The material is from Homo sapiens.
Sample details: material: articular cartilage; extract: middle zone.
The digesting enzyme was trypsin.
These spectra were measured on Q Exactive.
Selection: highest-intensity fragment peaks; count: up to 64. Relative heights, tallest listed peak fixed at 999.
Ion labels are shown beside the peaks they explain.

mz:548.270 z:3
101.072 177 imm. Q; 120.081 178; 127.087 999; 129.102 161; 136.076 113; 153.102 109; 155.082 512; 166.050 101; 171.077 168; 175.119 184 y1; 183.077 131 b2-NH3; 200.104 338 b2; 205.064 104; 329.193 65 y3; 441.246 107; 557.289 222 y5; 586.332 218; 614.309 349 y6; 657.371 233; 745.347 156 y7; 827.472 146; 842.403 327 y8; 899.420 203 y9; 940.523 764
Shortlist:
1. AQLGVM[Oxidation]QGPMGPMGPR - confident, 99%
Modified residues: oxidation on M6 | Bonds covered: 8 of 15 | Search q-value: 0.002 | Taxon: Homo sapiens | Specificity: one end was not made by the enzyme | Stretches of unproven order: A1-Q2, L3-Q7, P12-M13, G14-P15